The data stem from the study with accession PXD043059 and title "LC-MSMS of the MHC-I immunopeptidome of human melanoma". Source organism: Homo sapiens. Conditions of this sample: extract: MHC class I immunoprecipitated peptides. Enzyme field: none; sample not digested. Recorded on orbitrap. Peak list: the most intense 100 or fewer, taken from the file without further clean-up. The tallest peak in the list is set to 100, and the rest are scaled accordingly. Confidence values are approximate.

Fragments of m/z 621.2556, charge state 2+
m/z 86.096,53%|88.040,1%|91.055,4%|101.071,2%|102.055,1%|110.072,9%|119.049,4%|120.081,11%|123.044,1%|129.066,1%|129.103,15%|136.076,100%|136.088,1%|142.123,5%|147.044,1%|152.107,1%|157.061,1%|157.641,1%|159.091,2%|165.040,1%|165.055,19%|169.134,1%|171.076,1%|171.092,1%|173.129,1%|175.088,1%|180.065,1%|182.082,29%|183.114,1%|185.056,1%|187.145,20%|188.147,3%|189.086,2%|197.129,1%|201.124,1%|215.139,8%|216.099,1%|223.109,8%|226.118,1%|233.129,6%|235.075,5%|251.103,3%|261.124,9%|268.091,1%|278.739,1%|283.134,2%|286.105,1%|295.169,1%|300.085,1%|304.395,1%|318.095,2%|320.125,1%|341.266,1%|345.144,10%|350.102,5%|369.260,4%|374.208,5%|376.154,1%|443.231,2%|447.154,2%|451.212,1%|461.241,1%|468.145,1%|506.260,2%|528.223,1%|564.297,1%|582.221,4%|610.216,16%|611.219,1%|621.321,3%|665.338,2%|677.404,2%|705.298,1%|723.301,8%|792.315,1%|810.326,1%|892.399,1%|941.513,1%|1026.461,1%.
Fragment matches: 182.082 [y1 +Y] | 345.144 [y2 +Y] | 892.399 [y7] | 235.075 [b2 +M[+15.9949]S] | 350.102 [b3 +D] | 447.154 [b4 +P] | 610.216 [b5 +Y] | 723.301 [b6 +L] | 810.326 [b7 +S] | 171.076 [b2-CH4SO] | 286.105 [b3-CH4SO] | 705.298 [b6-H2O] | 792.315 [b7-H2O] | 582.221 [a5] | 173.129 [internal-LS-CO] | 183.114 [internal-LS-H2O] | 201.124 [internal-LS] | 223.109 [internal-SY-CO] | 233.129 [internal-PY-CO] | 251.103 [internal-SY] | 261.124 [internal-PY] | 374.208 [internal-PYL] | 461.241 [internal-PYLS] | 86.096 [imm. L/I] | 88.040 [imm. D] | 136.076 [imm. Y] | 611.219 [b5 iso1]
What it could be:
  M[+15.9949]SDPYLSSYY | near certain
Precursor mass error: +0.7 ppm | Matched intensity: 64% | Backbone bonds with an ion: 8 of 9 | Taxon: Homo sapiens | Measured neutral mass: 1240.497 Da